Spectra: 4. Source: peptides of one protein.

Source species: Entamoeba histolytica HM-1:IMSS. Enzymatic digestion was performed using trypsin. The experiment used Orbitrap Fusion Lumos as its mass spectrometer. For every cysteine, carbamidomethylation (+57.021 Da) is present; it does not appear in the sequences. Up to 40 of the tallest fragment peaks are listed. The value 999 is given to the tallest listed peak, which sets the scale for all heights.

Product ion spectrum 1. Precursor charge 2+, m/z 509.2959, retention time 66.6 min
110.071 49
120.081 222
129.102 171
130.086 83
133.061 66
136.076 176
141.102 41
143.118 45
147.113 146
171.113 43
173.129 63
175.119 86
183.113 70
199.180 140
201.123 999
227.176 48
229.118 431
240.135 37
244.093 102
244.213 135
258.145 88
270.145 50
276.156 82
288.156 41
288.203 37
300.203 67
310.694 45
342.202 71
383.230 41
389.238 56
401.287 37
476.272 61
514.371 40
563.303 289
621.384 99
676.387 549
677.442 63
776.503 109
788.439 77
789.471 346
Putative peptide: DLILSSLEK
Probability: 0.99
Peak labels: 147.113 is y1 | 276.156 is y2 | 389.238 is y3 | 476.272 is y4 | 563.303 is y5 | 676.387 is y6 | 789.471 is y7 | 229.118 is b2 | 342.202 is b3 | 129.102 is y1-H2O | 130.086 is y1-NH3 | 258.145 is y2-H2O | 201.123 is a2 | 199.180 is internal LI-CO | 227.176 is internal LI | 270.145 is internal LSS-H2O | 288.156 is internal LSS

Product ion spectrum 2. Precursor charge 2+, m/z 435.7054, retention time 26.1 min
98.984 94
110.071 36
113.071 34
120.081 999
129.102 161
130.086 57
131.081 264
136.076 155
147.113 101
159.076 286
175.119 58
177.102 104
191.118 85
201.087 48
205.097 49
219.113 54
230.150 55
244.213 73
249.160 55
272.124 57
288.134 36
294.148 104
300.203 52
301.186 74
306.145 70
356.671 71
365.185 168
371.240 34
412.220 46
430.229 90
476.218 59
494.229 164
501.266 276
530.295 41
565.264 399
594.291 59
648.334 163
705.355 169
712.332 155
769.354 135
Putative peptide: TGFAEAM(+15.99)K
Probability: 0.99
Peak labels: 147.113 is y1 | 294.148 is y2 | 365.185 is y3 | 494.229 is y4 | 565.264 is y5 | 712.332 is y6 | 356.671 is y6 2+ | 769.354 is y7 | 159.076 is b2 | 306.145 is b3 | 129.102 is y1-H2O | 130.086 is y1-NH3 | 230.150 is y2-CH4SO | 301.186 is y3-CH4SO | 430.229 is y4-CH4SO | 476.218 is y4-H2O | 501.266 is y5-CH4SO | 648.334 is y6-CH4SO | 705.355 is y7-CH4SO | 288.134 is b3-H2O | 131.081 is a2 | 177.102 is internal GF-CO | 191.118 is internal FA-CO | 201.087 is internal AE | 205.097 is internal GF | 219.113 is internal FA | 272.124 is internal AEA | 120.081 is Imm-F

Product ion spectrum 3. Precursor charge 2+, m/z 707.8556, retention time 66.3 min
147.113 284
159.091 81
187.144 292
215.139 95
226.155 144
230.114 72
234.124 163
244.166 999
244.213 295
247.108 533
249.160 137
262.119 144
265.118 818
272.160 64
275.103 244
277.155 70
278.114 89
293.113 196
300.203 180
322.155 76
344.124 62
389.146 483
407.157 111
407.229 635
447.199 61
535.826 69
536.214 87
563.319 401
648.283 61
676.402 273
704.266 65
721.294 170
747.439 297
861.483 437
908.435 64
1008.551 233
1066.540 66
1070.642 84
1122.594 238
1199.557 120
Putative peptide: EYNFNALGVYPK
Probability: 0.99
Peak labels: 147.113 is y1 | 244.166 is y2 | 407.229 is y3 | 563.319 is y5 | 676.402 is y6 | 747.439 is y7 | 861.483 is y8 | 1008.551 is y9 | 1122.594 is y10 | 293.113 is b2 | 407.157 is b3 | 226.155 is y2-H2O | 275.103 is b2-H2O | 389.146 is b3-H2O | 536.214 is b4-H2O | 721.294 is b6-H2O | 265.118 is a2 | 234.124 is internal NF-CO | 262.119 is internal NF | 278.114 is internal YN | 447.199 is internal NFNA

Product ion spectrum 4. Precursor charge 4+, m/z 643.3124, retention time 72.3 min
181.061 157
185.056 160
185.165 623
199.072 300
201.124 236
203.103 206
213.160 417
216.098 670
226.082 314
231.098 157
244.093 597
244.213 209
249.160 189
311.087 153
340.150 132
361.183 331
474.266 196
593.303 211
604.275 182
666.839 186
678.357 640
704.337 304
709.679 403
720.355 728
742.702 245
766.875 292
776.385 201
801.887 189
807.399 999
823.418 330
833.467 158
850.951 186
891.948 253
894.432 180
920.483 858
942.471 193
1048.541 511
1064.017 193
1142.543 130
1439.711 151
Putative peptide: NETVDQTHLAEFHQIEGFIADR
Probability: 0.99
Peak labels: 361.183 is y3 | 474.266 is y4 | 678.357 is y6 | 807.399 is y7 | 920.483 is y8 | 1048.541 is y9 | 593.303 is y10 2+ | 666.839 is y11 2+ | 766.875 is y13 2+ | 823.418 is y14 2+ | 891.948 is y15 2+ | 942.471 is y16 2+ | 1064.017 is y18 2+ | 709.679 is y18 3+ | 742.702 is y19 3+ | 776.385 is y20 3+ | 244.093 is b2 | 226.082 is b2-H2O | 216.098 is a2 | 201.124 is internal TV | 203.103 is internal ET-CO | 231.098 is internal ET

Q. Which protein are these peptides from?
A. phenylalanine--tRNA ligase (EHI_078230, C4M538).

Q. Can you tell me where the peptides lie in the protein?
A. DLILSSLEK (5-13), TGFAEAMK (99-106), EYNFNALGVYPK (198-209), NETVDQTHLAEFHQIEGFIADR (355-376).

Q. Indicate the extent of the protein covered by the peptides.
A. 10%, that is 51 of 493 residues.